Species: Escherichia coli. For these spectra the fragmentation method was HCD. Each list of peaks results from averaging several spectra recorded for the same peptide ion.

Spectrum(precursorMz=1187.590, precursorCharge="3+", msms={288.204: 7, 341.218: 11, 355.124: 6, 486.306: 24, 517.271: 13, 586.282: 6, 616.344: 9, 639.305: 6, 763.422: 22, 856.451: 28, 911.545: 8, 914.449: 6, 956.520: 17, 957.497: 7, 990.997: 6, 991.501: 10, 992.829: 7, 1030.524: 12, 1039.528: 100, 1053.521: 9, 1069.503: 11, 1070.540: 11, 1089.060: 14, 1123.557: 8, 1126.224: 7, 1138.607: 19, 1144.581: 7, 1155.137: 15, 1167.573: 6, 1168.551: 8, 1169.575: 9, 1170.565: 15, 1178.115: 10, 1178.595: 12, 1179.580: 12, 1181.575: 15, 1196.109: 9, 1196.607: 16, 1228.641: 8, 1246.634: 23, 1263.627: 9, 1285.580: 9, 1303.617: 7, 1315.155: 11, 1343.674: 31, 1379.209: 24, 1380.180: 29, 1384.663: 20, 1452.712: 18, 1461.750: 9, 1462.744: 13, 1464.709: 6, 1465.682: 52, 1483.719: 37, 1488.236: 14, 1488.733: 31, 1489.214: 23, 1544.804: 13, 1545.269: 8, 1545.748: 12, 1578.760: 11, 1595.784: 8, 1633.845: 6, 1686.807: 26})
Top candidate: GQGETLAFAGHTDVVPPGDADRWINPPFEPTIR
How sure: secure, 99%
PTMs: none; Chemical formula: C160H238N44O49; Calculated monoisotopic mass: 3559.7484 Da; Bond coverage: 18 of 32; Taxon: Escherichia coli; Residues the ladder does not order: G1-T5, P17-D19, A20-D21, R22-I24, P26-E29, P30-T31, I32-R33
Matched peaks: {"y18++": 1039.528, "b15-H2O": 1465.682, "b15": 1483.719, "y27++ iso1": 1488.733, "y24++": 1343.674, "y14++": 856.451, "y25++": 1379.209, "y4": 486.306, "y27++ iso2": 1489.214, "y22++": 1246.634, "y12++": 763.422, "b14": 1384.663, "y20++": 1138.607, "y26++": 1452.712, "y8": 956.520, "y21++ iso1": 1196.607, "b12": 1170.565, "precursor-H2O+++": 1181.575, "y27++": 1488.236, "y19++": 1089.060, "y28++": 1544.804, "y18-H2O++": 1030.524, "y23++": 1315.155, "y9": 1070.540, "b11": 1069.503, "y17++ iso1": 991.501, "y9-NH3": 1053.521, "b13": 1285.580, "y21++": 1196.109, "y2": 288.204, "y17++": 990.997, "b4-NH3": 355.124, "b10-H2O": 914.449, "b6": 586.282, "b28-H2O++": 1464.709, "b7-H2O": 639.305}